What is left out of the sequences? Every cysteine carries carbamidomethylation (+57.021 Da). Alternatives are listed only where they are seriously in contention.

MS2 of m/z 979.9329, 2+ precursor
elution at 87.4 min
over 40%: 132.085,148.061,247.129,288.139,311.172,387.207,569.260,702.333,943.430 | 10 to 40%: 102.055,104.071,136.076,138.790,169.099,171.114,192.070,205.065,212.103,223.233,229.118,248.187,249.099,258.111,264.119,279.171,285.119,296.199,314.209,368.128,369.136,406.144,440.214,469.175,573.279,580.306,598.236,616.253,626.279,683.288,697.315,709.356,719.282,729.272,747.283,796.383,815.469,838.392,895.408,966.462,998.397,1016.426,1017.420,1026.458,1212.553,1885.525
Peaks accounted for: 148.06 y1, 247.13 y2, 943.43 y9, 1212.55 y12, 205.07 b2, 368.13 b3, 469.18 b4, 616.25 b5, 747.28 b6, 1016.43 b9, 229.12 y2-H2O, 598.24 b5-H2O, 683.29 b6-CH4SO, 729.27 b6-H2O, 998.40 b9-H2O, 258.11 internal EGA, 311.17 internal PNV, 440.21 internal PNVE, 569.26 internal PNVEE, 580.31 internal PTAPNV, 626.28 internal PNVEEG, 102.06 imm. E, 136.08 imm. Y
Sequences that fit: {"M(ox)GYTFMPTAPNVEEGAVE": "strong, 90%"}
Modifications: oxidation on M1; Chemical formula: C85H127N19O30S2; Error: +3.8 ppm; Intensity explained: 45%; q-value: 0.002; Neutral mass: 1957.851 Da; Cleavage: one end was not made by the enzyme; Residues the ladder does not order: M1-G2, P7-A9, P10-A16

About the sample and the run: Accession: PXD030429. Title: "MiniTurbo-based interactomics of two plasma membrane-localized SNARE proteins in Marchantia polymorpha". The sample was prepared from Marchantia polymorpha. Protease: trypsin. The instrument in this experiment was Q Exactive; ions were fragmented by HCD.